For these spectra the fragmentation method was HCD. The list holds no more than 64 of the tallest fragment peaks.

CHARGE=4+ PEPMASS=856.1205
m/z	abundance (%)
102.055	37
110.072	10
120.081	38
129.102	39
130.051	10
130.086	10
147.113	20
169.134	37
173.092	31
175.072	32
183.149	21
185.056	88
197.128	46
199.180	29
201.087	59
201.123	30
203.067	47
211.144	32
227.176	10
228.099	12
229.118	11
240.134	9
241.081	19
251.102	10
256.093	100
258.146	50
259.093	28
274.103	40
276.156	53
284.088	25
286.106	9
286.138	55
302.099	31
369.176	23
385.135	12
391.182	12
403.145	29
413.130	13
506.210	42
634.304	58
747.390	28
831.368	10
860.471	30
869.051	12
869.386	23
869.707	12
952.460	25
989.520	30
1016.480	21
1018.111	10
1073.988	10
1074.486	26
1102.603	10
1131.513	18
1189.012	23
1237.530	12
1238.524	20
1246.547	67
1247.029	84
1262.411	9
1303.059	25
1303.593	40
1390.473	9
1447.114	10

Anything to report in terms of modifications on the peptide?
No, none to report.

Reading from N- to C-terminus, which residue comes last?
Lysine (K).

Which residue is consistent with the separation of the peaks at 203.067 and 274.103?
The peaks are 71.036 apart, matching alanine (A) with residue mass 71.037.

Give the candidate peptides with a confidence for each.
1. DSAEEGDLLDDDDNEDRGDDQLELIKDDEK (prob. 99%)

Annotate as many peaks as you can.
147.11 [y1] | 276.16 [y2] | 391.18 [y3] | 506.21 [y4] | 634.30 [y5] | 747.39 [y6] | 860.47 [y7] | 989.52 [y8] | 1102.60 [y9] | 1016.48 [y17++] | 1073.99 [y18++] | 1131.51 [y19++] | 1189.01 [y20++] | 1246.55 [y21++] | 831.37 [y21+++] | 1303.06 [y22++] | 869.05 [y22+++] | 203.07 [b2] | 274.10 [b3] | 403.15 [b4] | 129.10 [y1-H2O] | 130.09 [y1-NH3] | 258.15 [y2-H2O] | 1237.53 [y21-H2O++] | 185.06 [b2-H2O] | 256.09 [b3-H2O] | 385.14 [b4-H2O] | 175.07 [a2] | 173.09 [internal-AE-CO] | 199.18 [internal-LL-CO] | 201.09 [internal-AE] | 201.12 [internal-DL-CO] | 227.18 [internal-LL] | 229.12 [internal-DL] | 241.08 [internal-EE-H2O] | 259.09 [internal-EE] | 284.09 [internal-EGD-H2O] | 286.14 [internal-GDL] | 302.10 [internal-EGD] | 102.06 [Imm-E] | 869.39 [y22+++ isotope]

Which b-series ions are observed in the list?
b2, b3 and b4.

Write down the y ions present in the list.
y1, y2, y3, y4, y5, y6, y7, y8, y9, y17, y18, y19, y20, y21 and y22.

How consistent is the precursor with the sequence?
The computed m/z is 856.1185; the error is therefore +2.4 ppm.

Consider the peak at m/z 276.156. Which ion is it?
It is y2 at m/z 276.156: the last 2 residues (EK), charge 1+.